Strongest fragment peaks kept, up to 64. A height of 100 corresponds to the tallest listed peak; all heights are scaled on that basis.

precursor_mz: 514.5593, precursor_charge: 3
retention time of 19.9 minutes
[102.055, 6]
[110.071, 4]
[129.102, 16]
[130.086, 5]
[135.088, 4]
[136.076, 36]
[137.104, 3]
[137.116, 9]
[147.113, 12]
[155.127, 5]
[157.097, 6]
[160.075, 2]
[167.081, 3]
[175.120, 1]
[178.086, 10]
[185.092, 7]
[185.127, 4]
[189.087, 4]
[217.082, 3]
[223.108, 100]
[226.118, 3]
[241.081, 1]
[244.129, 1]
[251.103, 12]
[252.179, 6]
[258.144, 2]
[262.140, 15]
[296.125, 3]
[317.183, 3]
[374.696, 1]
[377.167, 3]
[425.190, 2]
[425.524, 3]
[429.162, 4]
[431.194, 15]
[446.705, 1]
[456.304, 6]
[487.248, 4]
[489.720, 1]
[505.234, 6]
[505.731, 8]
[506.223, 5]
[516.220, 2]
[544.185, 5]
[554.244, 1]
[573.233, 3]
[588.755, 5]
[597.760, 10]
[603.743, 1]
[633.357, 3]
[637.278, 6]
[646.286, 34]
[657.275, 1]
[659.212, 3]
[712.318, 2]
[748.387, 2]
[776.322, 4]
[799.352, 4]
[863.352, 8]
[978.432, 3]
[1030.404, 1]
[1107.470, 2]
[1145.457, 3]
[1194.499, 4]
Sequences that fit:
1. SYPSEDDDKKDDK: 0.99
Mass error: +2.0 ppm
Share of listed intensity explained: 73%
Bonds covered: 9 of 12
Protein's organism: Homo sapiens
Measured neutral mass: 1540.656 Da
Order not shown by the fragments: S1-Y2
Peak assignments: Imm-E (102.06) | y1-H2O (129.10) | y1-NH3 (130.09) | Imm-Y (136.08) | y1 (147.11) | PS-CO internal (157.10) | PS-H2O internal (167.08) | PS internal (185.09) | y3 2+ (189.09) | SE internal (217.08) | a2 (223.11) | y2-H2O (244.13) | b2 (251.10) | y2 (262.14) | y5 2+ (317.18) | y6 2+ (374.70) | y3 (377.17) | PSED internal (429.16) | y11 3+ (431.19) | y4-H2O (487.25) | y8 2+ (489.72) | PSEDD internal (544.19) | y9 2+ (554.24) | y10-H2O 2+ (588.76) | y10 2+ (597.76) | y5 (633.36) | y11-H2O 2+ (637.28) | y11 2+ (646.29) | PSEDDD internal (659.21) | y6 (748.39) | y8 (978.43) | y9 (1107.47)

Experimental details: Taxonomy: Homo sapiens. Sample details: material: formalin-fixed paraffin-embedded tumor tissue; clinical group: diffuse large B-cell lymphoma; mixed: patient tumor and super-SILAC cell line standard; extract: tryptic peptides, strong anion exchange fractionation. The spectra were recorded with HCD fragmentation.